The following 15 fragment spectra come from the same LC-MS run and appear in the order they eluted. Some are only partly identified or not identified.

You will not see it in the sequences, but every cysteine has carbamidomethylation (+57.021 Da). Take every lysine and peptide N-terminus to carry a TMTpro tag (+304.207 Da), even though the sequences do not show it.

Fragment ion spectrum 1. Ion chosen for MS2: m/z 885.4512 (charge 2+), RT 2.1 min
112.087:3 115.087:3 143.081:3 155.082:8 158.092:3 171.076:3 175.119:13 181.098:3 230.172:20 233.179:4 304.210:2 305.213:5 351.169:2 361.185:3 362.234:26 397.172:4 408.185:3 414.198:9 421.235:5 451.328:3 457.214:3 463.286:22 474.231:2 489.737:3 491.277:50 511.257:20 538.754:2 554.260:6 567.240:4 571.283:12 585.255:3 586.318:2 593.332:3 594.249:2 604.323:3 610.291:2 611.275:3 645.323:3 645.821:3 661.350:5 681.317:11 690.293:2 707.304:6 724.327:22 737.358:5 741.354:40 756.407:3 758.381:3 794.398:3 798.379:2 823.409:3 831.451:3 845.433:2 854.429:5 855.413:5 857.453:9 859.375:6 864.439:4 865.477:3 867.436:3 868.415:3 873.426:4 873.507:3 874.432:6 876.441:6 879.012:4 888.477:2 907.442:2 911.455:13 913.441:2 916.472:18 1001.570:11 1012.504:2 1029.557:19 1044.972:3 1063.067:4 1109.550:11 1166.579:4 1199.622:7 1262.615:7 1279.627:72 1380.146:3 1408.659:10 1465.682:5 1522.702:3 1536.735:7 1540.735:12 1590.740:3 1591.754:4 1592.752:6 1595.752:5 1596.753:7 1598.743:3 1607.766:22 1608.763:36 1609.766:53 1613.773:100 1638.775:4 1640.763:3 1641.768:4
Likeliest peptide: GEP(ox)GPTGLP(ox)GPP(ox)GER 75%
Assignments:
- 112.087: imm. R-NH3
- 143.081: int(P(ox)G-CO)
- 155.082: int(GP)
- 158.092: y1-NH3
- 171.076: int(P(ox)G)
- 175.119: y1
- 305.213: cleaved tag
- 361.185: y3
- 362.234: b1
- 397.172: int(EP(ox)GP)
- 463.286: a2
- 474.231: y4
- 491.277: b2
- 554.260: y5-NH3
- 567.240: int(P(ox)GPP(ox)GE)
- 571.283: y5
- 586.318: b3-H2O
- 604.323: b3
- 610.291: y6-H2O
- 611.275: y6-NH3
- 661.350: b4
- 724.327: y7-NH3
- 741.354: y7
- 854.429: y8
- 876.441: precursor-H2O²⁺
- 888.477: a7
- 911.455: y9
- 916.472: b7
- 1012.504: y10
- 1029.557: b8
- 1109.550: y11
- 1166.579: y12
- 1199.622: b10
- 1262.615: y13-NH3
- 1279.627: y13
- 1408.659: y14

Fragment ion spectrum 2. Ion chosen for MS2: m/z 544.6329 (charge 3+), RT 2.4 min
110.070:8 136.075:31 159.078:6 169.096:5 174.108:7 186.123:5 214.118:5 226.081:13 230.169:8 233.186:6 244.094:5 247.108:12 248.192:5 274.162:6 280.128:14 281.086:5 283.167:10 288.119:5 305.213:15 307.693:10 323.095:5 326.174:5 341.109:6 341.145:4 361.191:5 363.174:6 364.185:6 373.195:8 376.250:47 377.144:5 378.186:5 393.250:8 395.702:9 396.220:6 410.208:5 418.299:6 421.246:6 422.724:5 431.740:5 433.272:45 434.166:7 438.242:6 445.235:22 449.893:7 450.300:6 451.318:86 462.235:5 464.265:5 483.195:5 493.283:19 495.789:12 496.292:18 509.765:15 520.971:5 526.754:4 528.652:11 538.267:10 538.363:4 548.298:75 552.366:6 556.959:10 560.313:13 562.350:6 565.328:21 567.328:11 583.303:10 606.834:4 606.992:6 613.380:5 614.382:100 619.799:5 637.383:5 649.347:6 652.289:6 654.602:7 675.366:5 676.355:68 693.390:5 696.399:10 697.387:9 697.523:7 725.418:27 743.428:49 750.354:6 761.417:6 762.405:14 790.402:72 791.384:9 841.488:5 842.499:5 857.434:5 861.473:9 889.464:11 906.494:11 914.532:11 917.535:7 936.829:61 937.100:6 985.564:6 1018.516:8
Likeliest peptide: AGDQNVEYK 99%
Assignments:
- 136.075: imm. Y
- 186.123: int(NV-CO)
- 214.118: int(NV)
- 244.094: int(DQ)
- 305.213: cleaved tag
- 307.693: y2²⁺
- 376.250: b1
- 433.272: b2
- 451.318: y1
- 548.298: b3
- 614.382: y2
- 676.355: b4
- 725.418: y3-H2O
- 743.428: y3
- 762.405: a5
- 790.402: b5
- 842.499: y4
- 861.473: a6
- 889.464: b6
- 1018.516: b7

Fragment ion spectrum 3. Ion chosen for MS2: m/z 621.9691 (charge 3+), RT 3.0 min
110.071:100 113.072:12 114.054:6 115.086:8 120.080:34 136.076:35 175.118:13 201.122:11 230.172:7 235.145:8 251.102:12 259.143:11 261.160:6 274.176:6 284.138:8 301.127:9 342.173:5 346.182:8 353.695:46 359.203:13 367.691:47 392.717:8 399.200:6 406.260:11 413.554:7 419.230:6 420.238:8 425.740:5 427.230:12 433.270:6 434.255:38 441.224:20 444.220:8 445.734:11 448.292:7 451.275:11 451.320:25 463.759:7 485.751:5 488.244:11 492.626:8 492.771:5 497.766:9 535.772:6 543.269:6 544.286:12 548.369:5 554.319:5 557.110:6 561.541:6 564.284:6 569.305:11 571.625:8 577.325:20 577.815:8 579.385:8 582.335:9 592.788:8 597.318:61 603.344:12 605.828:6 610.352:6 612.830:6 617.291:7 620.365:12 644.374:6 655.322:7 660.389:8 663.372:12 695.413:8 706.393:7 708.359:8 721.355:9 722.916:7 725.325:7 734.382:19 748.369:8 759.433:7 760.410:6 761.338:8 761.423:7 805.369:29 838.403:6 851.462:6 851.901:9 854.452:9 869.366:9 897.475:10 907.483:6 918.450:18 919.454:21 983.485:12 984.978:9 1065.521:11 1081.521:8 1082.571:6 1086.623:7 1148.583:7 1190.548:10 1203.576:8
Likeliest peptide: EYHFISTEEM(ox)TR picked at isotope +1 95%
Assignments:
- 110.071: imm. H
- 120.080: imm. F
- 136.076: imm. Y
- 175.118: y1
- 259.143: y2-NH3
- 359.203: y3-CH4SO
- 367.691: b3²⁺
- 406.260: a1
- 434.255: b1
- 441.224: b4²⁺
- 488.244: y4-CH4SO
- 497.766: b5²⁺
- 597.318: b2
- 734.382: b3
- 805.369: y7-CH4SO
- 869.366: y7
- 918.450: y8-CH4SO
- 919.454: y8-CH4SO iso1
- 1065.521: y9-CH4SO

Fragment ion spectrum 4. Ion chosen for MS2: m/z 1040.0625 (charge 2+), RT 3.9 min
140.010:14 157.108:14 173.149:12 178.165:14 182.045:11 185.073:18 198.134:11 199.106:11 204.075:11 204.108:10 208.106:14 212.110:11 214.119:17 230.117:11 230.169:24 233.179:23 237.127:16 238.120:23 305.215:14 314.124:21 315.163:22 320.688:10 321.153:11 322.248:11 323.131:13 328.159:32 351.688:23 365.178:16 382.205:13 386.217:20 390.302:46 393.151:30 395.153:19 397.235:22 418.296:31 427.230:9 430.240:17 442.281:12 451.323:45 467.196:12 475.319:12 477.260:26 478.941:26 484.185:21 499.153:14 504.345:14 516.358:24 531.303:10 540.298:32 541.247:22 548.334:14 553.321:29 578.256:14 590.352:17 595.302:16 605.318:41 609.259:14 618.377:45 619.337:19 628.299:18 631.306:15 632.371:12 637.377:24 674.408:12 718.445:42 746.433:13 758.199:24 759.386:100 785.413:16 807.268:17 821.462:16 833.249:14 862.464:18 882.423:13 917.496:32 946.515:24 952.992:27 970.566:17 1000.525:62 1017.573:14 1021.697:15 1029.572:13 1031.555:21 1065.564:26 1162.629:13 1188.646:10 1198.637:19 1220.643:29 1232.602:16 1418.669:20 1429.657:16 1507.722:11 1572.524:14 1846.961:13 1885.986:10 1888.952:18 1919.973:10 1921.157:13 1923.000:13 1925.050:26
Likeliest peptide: IAEGANGPTTPEADK 99%
Assignments:
- 305.215: cleaved tag
- 390.302: a1
- 418.296: b1
- 451.323: y1
- 548.334: y2-H2O
- 618.377: b3
- 637.377: y3
- 746.433: b5
- 917.496: b7
- 946.515: y6-H2O
- 1031.555: precursor-NH3²⁺
- 1065.564: y7
- 1162.629: y8
- 1198.637: b10-H2O

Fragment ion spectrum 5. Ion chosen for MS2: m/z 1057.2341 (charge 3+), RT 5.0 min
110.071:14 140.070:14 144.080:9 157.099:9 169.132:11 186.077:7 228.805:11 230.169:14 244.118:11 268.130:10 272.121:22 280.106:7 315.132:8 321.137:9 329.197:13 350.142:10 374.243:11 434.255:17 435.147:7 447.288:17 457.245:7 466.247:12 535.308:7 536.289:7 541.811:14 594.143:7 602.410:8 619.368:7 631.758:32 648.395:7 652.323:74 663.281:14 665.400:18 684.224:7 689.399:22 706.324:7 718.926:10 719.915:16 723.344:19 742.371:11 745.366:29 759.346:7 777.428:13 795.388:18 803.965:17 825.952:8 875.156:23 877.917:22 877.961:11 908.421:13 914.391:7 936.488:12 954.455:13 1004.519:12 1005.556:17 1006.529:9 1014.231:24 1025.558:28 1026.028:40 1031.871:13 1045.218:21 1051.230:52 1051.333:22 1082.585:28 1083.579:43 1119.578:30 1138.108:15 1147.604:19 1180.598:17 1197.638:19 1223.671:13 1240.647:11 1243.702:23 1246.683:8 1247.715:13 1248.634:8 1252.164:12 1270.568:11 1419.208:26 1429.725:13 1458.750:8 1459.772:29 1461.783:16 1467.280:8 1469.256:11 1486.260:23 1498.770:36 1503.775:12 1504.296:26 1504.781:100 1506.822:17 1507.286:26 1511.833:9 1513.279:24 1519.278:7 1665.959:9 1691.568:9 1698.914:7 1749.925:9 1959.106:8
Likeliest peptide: ETLEVENQQEGGLKPLAQEHGPR picked at isotope +2 95%
Assignments:
- 110.071: imm. H
- 329.197: y3
- 434.255: b1
- 466.247: y4
- 535.308: b2
- 648.395: b3
- 706.324: y6-NH3
- 718.926: y10²⁺
- 723.344: y6
- 777.428: b4
- 803.965: y12²⁺
- 1004.519: y9
- 1005.556: b6
- 1082.585: b14²⁺
- 1119.578: b7
- 1138.108: y18-NH3²⁺
- 1252.164: y20-NH3²⁺

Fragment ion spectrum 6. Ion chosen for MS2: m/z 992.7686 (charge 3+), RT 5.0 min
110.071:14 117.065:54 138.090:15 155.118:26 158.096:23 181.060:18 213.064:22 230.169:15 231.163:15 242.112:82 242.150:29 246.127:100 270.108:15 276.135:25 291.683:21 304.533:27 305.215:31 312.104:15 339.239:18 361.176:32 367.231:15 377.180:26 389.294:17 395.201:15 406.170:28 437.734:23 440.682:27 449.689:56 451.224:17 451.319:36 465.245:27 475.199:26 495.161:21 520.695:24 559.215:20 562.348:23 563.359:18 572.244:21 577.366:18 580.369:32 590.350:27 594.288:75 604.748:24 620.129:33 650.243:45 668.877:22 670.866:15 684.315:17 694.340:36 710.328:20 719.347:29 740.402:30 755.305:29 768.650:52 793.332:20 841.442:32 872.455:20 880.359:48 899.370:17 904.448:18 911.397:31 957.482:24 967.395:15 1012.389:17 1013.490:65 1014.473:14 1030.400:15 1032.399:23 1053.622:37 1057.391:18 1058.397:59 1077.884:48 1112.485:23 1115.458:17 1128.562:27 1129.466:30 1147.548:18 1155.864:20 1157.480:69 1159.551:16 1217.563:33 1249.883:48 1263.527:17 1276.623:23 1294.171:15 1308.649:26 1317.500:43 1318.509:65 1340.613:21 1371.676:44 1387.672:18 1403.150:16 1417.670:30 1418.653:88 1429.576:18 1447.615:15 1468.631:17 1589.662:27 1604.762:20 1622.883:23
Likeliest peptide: CECGSCVCIQPGSYGDTCEK picked at isotope +1 99%
Assignments:
- 242.112: int(PGS)
- 305.215: cleaved tag
- 451.319: y1
- 465.245: b1
- 562.348: y2-H2O
- 580.369: y2
- 594.288: b2
- 740.402: y3
- 793.332: b4-H2O
- 841.442: y4
- 880.359: b5-H2O
- 1013.490: y6
- 1058.397: b6
- 1157.480: b7
- 1317.500: b8
- 1318.509: b8 iso1
- 1417.670: y10

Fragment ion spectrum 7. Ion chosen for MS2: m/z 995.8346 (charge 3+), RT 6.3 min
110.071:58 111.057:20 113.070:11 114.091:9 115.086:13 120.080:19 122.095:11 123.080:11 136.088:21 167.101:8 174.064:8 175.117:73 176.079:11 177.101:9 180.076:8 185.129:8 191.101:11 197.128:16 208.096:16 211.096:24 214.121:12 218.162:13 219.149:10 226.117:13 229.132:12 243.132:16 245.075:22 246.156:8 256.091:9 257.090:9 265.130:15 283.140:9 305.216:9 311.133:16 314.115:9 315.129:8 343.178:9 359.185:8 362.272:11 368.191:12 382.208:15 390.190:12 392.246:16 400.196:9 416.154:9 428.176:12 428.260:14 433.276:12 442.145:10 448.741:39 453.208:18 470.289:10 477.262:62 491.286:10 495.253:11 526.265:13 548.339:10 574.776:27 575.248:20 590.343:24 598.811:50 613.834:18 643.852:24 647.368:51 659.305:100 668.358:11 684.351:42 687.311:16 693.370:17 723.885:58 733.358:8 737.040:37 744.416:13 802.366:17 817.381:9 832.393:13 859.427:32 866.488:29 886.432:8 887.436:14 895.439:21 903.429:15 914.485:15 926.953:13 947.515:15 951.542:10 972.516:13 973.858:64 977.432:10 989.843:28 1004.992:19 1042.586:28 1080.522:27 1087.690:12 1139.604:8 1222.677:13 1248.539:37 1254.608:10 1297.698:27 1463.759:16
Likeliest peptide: GDIGPP(ox)GPQGPP(ox)GPQGPNGLSIP(ox)GEQGR 35%
Assignments:
- 175.117: y1
- 283.140: int(GPQ)
- 305.216: cleaved tag
- 315.129: int(GEQ)
- 343.178: y3-NH3
- 382.208: int(PNGL)
- 428.176: int(P(ox)GEQ)
- 453.208: int(P(ox)GPQG)
- 477.262: b2
- 590.343: b3
- 647.368: b4
- 659.305: y6
- 744.416: b5
- 859.427: y8
- 886.432: y18-H2O²⁺
- 895.439: y18²⁺
- 914.485: b7
- 972.516: y9
- 989.843: precursor-H2O³⁺
- 1139.604: b9
- 1463.759: b13

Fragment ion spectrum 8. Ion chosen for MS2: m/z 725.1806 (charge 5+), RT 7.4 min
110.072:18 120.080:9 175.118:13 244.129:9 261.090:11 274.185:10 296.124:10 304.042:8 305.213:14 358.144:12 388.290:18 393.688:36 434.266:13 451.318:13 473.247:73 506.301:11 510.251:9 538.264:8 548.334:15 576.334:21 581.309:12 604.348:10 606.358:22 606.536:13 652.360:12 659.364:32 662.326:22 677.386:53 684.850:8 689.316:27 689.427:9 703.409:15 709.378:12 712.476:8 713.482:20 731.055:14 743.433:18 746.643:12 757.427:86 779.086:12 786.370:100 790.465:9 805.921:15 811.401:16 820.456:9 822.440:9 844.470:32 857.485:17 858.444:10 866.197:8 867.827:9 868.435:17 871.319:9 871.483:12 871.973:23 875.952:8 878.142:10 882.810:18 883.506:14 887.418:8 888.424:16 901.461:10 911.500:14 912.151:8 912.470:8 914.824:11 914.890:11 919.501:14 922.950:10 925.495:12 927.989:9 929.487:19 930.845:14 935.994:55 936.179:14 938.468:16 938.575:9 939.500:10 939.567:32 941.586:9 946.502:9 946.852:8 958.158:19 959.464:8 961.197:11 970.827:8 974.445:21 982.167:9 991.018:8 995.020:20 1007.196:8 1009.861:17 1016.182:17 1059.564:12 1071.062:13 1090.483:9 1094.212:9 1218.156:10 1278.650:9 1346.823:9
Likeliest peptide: EAATLEVERPLPMEVEKN(deam)STPSEPGSGR picked at isotope +2 90%
Assignments:
- 175.118: y1
- 244.129: int(AAT)
- 305.213: cleaved tag
- 358.144: int(PME)
- 393.688: y8²⁺
- 473.247: y5
- 548.334: a3
- 576.334: b3
- 652.360: b9²⁺
- 659.364: b4-H2O
- 689.316: y7
- 757.427: b11²⁺
- 786.370: y8
- 790.465: b5
- 844.470: b17³⁺
- 871.483: b13²⁺
- 882.810: b18³⁺
- 887.418: y9
- 888.424: y9 iso1
- 919.501: b6
- 935.994: b14²⁺
- 974.445: y10

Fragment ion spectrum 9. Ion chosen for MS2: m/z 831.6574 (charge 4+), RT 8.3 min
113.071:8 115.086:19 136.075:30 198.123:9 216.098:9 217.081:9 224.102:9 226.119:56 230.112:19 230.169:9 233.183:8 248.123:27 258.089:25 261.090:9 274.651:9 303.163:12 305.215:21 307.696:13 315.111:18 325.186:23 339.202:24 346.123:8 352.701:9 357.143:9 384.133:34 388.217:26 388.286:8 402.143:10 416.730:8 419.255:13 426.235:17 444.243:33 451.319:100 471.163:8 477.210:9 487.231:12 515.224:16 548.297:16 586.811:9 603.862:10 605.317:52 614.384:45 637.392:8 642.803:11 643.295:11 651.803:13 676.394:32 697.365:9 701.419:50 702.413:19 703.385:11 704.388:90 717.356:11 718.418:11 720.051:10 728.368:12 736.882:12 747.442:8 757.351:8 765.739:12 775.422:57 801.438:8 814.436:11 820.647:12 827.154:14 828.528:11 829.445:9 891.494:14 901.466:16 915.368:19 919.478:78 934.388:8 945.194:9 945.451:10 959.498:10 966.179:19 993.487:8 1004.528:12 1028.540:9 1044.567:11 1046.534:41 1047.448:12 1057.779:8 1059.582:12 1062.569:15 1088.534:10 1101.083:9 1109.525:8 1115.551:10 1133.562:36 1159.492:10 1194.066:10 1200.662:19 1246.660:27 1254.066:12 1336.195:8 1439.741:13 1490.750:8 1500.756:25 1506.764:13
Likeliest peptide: NEGVAGSPCGSLMEGTPQISSEESYK picked at isotope +1 99%
Assignments:
- 136.075: imm. Y
- 198.123: int(PQ-CO)
- 216.098: int(AGS)
- 217.081: int(SE)
- 226.119: int(PQ)
- 258.089: int(PC)
- 261.090: int(ME)
- 305.215: cleaved tag
- 307.696: y2²⁺
- 315.111: int(PCG)
- 339.202: int(PQI)
- 346.123: int(SEE)
- 402.143: int(GSPC)
- 419.255: b1
- 426.235: int(PQIS)
- 451.319: y1
- 515.224: int(PCGSL)
- 548.297: b2
- 605.317: b3
- 614.384: y2
- 676.394: a4
- 701.419: y3
- 704.388: b4
- 775.422: b5
- 814.436: b6-H2O
- 827.154: precursor-NH3⁴⁺
- 901.466: b7-H2O
- 919.478: b7
- 945.451: y14²⁺
- 959.498: y5
- 993.487: y15-NH3²⁺
- 1028.540: y6-H2O
- 1046.534: y6
- 1115.551: y7-H2O
- 1133.562: y7
- 1194.066: y19-NH3²⁺
- 1246.660: y8

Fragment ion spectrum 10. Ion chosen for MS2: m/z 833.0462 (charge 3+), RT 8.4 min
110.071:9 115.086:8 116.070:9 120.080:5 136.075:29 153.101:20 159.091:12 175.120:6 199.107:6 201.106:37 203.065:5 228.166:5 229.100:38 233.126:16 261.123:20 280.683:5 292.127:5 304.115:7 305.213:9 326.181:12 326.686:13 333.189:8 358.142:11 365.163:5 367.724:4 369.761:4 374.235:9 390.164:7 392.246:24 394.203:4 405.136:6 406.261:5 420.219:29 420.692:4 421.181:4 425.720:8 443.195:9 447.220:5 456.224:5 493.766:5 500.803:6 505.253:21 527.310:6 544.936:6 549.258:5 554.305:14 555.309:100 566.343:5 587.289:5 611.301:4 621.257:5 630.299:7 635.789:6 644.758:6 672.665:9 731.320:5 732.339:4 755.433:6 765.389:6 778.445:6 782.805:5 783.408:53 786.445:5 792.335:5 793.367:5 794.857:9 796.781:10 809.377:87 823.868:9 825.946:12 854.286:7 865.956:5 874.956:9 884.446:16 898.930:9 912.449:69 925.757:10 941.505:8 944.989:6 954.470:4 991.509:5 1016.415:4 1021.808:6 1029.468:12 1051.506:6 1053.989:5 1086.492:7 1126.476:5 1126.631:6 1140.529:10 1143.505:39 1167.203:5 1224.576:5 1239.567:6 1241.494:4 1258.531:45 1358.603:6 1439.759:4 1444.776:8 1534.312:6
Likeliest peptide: SYPMEPMVN(deam)GGGYPYESASR 90%
Assignments:
- 136.075: imm. Y
- 175.120: y1
- 201.106: int(PM-CO)
- 229.100: int(PM)
- 233.126: int(YP-CO)
- 261.123: int(YP)
- 305.213: cleaved tag
- 333.189: y3
- 358.142: int(PME)
- 390.164: int(PYE)
- 392.246: b1
- 420.219: y4
- 443.195: int(PMVN(deam))
- 527.310: a2
- 549.258: y5
- 555.309: b2
- 621.257: y12-NH3²⁺
- 765.389: b4-H2O
- 783.408: b4
- 809.377: y7
- 884.446: a5
- 912.449: b5
- 1029.468: y9
- 1086.492: y10
- 1126.476: y11-NH3
- 1140.529: b7
- 1143.505: y11
- 1241.494: y12-NH3
- 1258.531: y12

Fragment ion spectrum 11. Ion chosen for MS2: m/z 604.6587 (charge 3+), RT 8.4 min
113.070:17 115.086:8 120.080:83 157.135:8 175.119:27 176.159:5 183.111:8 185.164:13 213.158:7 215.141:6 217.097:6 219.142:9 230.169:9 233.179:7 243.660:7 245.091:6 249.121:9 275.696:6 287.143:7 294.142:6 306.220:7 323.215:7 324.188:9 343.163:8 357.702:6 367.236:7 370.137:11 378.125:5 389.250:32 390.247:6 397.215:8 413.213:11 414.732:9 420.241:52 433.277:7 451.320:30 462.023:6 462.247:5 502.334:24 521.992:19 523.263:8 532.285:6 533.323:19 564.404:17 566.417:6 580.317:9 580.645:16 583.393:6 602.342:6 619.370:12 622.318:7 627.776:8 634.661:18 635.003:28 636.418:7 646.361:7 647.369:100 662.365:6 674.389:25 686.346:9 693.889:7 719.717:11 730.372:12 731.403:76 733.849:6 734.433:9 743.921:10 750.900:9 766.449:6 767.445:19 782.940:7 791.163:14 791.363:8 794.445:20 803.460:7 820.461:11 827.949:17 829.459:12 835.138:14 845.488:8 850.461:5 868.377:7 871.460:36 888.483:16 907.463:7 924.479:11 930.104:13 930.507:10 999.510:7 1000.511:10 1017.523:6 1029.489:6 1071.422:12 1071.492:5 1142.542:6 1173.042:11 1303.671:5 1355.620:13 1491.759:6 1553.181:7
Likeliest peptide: DLNFERGGDITLR picked at isotope +2 90%
Assignments:
- 120.080: imm. F
- 175.119: y1
- 343.163: int(GGDI)
- 389.250: y3
- 420.241: b1
- 502.334: y4
- 533.323: b2
- 619.370: a3
- 647.369: b3
- 674.389: y6
- 731.403: y7

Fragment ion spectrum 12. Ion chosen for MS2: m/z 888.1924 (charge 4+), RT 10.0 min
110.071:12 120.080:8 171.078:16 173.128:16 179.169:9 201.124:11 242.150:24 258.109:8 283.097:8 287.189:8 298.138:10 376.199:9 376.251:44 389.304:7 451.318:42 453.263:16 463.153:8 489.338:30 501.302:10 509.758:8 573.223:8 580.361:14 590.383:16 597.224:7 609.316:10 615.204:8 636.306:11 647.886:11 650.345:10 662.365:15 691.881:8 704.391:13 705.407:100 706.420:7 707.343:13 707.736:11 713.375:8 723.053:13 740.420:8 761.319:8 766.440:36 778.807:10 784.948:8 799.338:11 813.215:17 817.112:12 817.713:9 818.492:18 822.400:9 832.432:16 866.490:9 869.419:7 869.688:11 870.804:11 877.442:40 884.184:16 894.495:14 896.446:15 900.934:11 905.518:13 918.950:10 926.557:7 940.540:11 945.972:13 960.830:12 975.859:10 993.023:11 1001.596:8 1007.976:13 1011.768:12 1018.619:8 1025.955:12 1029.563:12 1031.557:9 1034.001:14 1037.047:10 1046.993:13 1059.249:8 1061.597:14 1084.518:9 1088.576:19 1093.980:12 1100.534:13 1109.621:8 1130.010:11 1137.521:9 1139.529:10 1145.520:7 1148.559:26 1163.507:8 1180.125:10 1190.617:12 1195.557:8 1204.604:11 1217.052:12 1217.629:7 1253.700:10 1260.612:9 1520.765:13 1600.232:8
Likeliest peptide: AITDLSLQ(deam)ETSADEM(ox)TFREGHQWEK picked at isotope +2 80% / AITDLSLQETSADEM(ox)TFREGHQWEK picked at isotope +3 10%
Deamidation and a 13C precursor both add about 1 Da.
Assignments, assuming the first:
- 110.071: imm. H
- 120.080: imm. F
- 376.251: b1
- 451.318: y1
- 489.338: b2
- 580.361: y2
- 590.383: b3
- 609.316: y7²⁺
- 705.407: b4
- 766.440: y3
- 818.492: b5
- 894.495: y4
- 905.518: b6
- 1018.619: b7
- 1031.557: y5
- 1088.576: y6
- 1217.629: y7

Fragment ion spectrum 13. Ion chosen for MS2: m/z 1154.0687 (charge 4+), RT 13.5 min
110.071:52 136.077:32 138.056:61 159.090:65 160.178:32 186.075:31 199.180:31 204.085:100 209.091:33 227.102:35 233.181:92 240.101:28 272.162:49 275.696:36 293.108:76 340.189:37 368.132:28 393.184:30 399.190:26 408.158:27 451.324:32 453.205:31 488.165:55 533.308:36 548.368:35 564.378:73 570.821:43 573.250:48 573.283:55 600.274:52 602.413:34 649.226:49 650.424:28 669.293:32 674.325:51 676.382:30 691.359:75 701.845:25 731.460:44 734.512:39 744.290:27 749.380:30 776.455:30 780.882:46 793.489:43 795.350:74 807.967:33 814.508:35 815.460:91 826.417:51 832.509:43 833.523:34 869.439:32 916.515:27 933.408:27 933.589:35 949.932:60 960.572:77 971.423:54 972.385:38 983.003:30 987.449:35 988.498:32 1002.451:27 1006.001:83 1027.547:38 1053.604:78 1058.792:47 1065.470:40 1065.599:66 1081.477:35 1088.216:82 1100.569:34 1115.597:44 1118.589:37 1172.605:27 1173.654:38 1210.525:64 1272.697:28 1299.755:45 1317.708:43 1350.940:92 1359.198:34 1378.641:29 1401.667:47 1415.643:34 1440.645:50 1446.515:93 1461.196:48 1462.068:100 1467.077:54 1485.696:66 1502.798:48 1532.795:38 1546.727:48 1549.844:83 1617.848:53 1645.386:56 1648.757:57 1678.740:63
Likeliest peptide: ILAETQPELGTWGDGKGEDELSPEEIQ(deam)MFEQENQR 55% / ILAETQPELGTWGDGKGEDELSPEEIQMFEQENQR picked at isotope +1 25%
Deamidation and a 13C precursor both add about 1 Da.
Assignments, assuming the first:
- 159.090: imm. W
- 393.184: y6-H2O²⁺
- 602.413: b3
- 674.325: y5
- 731.460: b4
- 814.508: b5-H2O
- 832.509: b5
- 933.408: y7-NH3
- 960.572: b6
- 1081.477: y8
- 1210.525: y9
- 1299.755: b9
- 1359.198: b20-H2O²⁺
- 1485.696: y23²⁺
- 1648.757: y26-H2O²⁺
- 1678.740: y13

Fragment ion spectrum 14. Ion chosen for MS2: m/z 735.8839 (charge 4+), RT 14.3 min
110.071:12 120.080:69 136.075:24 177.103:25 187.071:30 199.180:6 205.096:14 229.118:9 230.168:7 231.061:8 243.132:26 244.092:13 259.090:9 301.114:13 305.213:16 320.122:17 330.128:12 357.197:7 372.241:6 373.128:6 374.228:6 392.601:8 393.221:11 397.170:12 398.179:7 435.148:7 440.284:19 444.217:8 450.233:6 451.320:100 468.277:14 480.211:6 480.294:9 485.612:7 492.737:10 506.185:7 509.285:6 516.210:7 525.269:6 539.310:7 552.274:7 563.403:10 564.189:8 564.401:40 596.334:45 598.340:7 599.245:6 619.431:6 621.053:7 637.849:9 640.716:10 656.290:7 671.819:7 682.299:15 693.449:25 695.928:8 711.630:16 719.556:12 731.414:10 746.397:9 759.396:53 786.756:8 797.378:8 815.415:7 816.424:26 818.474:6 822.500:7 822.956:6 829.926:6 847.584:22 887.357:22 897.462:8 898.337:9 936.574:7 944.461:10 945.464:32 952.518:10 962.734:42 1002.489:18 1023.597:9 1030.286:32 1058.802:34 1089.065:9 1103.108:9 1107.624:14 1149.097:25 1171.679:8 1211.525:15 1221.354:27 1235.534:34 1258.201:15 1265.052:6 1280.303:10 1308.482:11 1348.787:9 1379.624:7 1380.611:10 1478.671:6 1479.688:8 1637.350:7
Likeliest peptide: YAGYGEGFDDVIIQGDLEELK picked at isotope +1 99%
Assignments:
- 120.080: imm. F
- 136.075: imm. Y
- 244.092: int(GEG)
- 301.114: int(QGD)
- 305.213: cleaved tag
- 320.122: int(GFD)
- 330.128: int(DDV)
- 435.148: int(GFDD)
- 440.284: a1
- 451.320: y1
- 468.277: b1
- 539.310: b2
- 564.401: y2
- 596.334: b3
- 693.449: y3
- 731.414: y10²⁺
- 759.396: b4
- 816.424: b5
- 822.500: y4
- 945.464: b6
- 1002.489: b7
- 1107.624: y7
- 1348.787: y9
- 1379.624: b10
- 1478.671: b11
- 1479.688: b11 iso1

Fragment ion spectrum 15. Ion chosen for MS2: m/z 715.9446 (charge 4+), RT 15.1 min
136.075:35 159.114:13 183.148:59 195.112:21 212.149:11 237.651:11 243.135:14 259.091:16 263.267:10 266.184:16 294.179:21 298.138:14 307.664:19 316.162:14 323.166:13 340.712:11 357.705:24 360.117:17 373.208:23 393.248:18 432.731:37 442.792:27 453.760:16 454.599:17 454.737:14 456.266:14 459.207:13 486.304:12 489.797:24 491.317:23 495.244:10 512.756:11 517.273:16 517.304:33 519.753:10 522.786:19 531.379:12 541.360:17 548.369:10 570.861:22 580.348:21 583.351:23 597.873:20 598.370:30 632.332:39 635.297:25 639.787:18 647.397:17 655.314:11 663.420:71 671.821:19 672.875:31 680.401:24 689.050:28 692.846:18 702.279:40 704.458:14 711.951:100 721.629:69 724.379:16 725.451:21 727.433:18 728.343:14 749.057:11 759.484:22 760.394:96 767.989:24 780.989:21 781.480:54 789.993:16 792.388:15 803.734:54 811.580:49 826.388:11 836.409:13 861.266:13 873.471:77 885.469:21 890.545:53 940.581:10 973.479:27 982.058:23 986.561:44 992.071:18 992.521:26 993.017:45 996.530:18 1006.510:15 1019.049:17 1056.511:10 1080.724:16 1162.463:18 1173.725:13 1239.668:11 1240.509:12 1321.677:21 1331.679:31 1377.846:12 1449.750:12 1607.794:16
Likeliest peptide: KFPVDLRLPPVVPLPPPTLR picked at isotope +1 30%
Assignments:
- 340.712: y6²⁺
- 442.792: b2²⁺
- 486.304: y4
- 491.317: b3²⁺
- 583.351: y5
- 598.370: b5²⁺
- 680.401: y6
- 767.989: y14-NH3²⁺
- 780.989: b8-NH3²⁺
- 890.545: y8
- 1080.724: b4
- 1377.846: y13-H2O

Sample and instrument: The sample was taken from Homo sapiens. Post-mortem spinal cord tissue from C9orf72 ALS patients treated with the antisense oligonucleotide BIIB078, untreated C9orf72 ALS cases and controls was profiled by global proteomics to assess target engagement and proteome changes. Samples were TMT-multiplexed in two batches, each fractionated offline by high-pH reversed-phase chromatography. Sample details: run type: fraction series; material: spinal cord tissue; extract: high-pH reversed-phase peptide fraction; fraction: 57. Digestion was done with trypsin. Run on Orbitrap Astral, fragmented with HCD.